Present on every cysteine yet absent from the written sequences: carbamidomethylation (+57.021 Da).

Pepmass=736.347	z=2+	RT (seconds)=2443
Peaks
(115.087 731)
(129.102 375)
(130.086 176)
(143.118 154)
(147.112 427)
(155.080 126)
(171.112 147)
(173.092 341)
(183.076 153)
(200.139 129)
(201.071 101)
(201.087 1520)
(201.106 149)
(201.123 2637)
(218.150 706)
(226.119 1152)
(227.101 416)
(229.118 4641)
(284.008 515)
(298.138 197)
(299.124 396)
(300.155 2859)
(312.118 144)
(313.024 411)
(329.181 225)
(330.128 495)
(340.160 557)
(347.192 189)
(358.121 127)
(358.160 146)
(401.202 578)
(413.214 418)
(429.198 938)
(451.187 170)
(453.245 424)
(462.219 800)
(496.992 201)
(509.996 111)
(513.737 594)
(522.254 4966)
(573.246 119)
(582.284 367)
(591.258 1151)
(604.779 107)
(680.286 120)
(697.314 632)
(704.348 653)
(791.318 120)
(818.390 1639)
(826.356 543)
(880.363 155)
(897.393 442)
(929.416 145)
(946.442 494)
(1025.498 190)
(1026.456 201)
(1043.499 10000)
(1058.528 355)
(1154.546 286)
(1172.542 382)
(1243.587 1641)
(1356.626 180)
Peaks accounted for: y9+ at 1043.499, y9++ at 522.254, b2+ at 229.118, b3+ at 300.155, a2+ at 201.123, y11+ at 1243.587, y7+ at 818.390, EA internal at 201.087, PQ internal at 226.119, y5+ at 591.258, b4+ at 429.198, y4+ at 462.219, y2+ at 218.150, y6+ at 704.348, PQNIED internal at 697.314, y9-NH3++ at 513.737, a4+ at 401.202, PQN internal at 340.160, EAE internal at 330.128, y8+ at 946.442, y1+ at 147.112, PQNI internal at 453.245, EP internal at 227.101, y10+ at 1172.542, y1-H2O+ at 129.102, PQNIE internal at 582.284, EA-CO internal at 173.092, y3-H2O+ at 329.181, AEP internal at 298.138, y9-H2O+ at 1025.498, y3+ at 347.192, y1-NH3+ at 130.086, EA-H2O internal at 183.076, IED internal at 358.160, y8-NH3+ at 929.416, EAE-H2O internal at 312.118, y2-H2O+ at 200.139, y5-H2O+ at 573.246
Top hit: VEAEPQNIEDEAK
Match probability: 0.99
Competing matches: n/a
Monoisotopic mass: 1470.6838 Da | From protein: Aspartyl/asparaginyl beta-hydroxylase (ASPH, Q12797) | Residues: 136-148 | Precursor neutral mass: 1470.679 Da

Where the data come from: Species sampled: Homo sapiens. Fragmentation by HCD.